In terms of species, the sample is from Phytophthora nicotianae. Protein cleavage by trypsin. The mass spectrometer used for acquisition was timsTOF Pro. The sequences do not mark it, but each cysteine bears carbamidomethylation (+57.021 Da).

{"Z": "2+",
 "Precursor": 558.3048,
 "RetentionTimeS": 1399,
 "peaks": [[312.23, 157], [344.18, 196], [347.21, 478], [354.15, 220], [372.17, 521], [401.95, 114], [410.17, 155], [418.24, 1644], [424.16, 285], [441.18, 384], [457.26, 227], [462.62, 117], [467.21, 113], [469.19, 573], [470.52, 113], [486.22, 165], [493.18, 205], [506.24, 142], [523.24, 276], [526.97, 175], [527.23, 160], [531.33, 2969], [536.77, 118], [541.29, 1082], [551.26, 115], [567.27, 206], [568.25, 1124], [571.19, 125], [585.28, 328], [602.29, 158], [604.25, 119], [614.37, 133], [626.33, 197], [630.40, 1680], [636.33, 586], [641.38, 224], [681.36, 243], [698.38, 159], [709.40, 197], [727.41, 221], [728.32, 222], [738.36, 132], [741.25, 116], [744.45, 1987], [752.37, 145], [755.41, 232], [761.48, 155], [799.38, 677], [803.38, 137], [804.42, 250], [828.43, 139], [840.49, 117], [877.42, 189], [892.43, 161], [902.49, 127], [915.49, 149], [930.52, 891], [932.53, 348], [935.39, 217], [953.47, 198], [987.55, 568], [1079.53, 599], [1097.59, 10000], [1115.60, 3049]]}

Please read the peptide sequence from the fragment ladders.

Given a precursor m/z of 558.3048 and a charge of 2+, the neutral mass equals 1114.595 Da.

Stepping through the y ions from the C-terminus, beginning from water plus a proton (19.018):
y ion 347.21: +328.19 = a gap of unknown composition
y ion 418.24: +71.03 = A
y ion 531.33: +113.09 = L/I
y ion 630.40: +99.07 = V
y ion 744.45: +114.05 = N
y ion 930.52: +186.07 = W
y ion 987.55: +57.03 = G
Between the last y ion and the whole peptide (MH+): 128.05 = Q

b ladder (N-terminus first), start = proton (1.007):
b ion 372.17: +371.16 = a gap of unknown composition
b ion 486.22: +114.05 = N
b ion 585.28: +99.06 = V
b ion 698.38: +113.10 = L/I

Partial sequence: QGWNVLA<328.19>. Read L as L or I.

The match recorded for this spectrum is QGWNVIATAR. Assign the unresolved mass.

The gap of 328.19 is TAR, calculated 328.186.
Total: 1114.588 Da calculated, 1114.595 Da from the precursor.

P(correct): 99%
Interpreted peaks: 347.21 y3 +TAR, 418.24 y4 +A, 531.33 y5 +I, 630.40 y6 +V, 744.45 y7 +N, 930.52 y8 +W, 987.55 y9 +G, 372.17 b3 +QGW, 486.22 b4 +N, 585.28 b5 +V, 698.38 b6 +I, 727.41 y7-NH3, 457.26 y8-NH3(2+), 354.15 b3-H2O, 469.19 b4-NH3, 567.27 b5-H2O, 568.25 b5-NH3, 752.37 b7-NH3, 344.18 a3